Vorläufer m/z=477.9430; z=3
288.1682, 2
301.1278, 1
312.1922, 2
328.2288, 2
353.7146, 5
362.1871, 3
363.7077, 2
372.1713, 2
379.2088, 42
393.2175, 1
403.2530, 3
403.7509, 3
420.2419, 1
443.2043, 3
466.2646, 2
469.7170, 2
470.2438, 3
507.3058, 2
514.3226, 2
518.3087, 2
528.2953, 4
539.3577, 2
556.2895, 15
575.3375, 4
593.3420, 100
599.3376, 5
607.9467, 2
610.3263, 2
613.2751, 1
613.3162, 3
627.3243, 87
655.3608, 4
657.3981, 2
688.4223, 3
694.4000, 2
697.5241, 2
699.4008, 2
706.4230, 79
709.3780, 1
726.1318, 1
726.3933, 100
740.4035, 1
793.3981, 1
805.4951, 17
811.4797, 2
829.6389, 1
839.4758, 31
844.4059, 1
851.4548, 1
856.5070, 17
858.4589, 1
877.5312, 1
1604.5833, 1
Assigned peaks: 379.2088: y3+, 593.3420: y4+, 706.4230: y5+, 353.7146: y5++, 805.4951: y6+, 403.2530: y6++, 301.1278: b2+, 372.1713: b3+, 443.2043: b4+, 556.2895: b5+, 627.3243: b6+, 726.3933: b7+, 839.4758: b8+, 420.2419: b8++, 362.1871: y3-NH3+, 518.3087: b9-H2O++, 528.2953: a5+, 811.4797: a8+
Likeliest peptide: YHAALAVIK[hydroxyisobutyryl]GFR
Confidence in the match: good, 90%
Modifications: hydroxyisobutyrylation on K9; Mass error: +2.6 ppm; Backbone bonds with an ion: 8 of 11; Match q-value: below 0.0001; Taxon: Mus musculus; Order not shown by the fragments: Y1-H2, G10-R12

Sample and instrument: Organism(s): Mus musculus. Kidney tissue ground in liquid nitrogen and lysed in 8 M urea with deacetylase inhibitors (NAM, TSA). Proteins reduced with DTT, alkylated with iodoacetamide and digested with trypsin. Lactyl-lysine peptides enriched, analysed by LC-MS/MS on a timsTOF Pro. The sample: material: kidney. Protease for the digest: trypsin. Analysis was carried out on timsTOF Pro. Charge deconvolution was applied to those fragments whose charge was readable.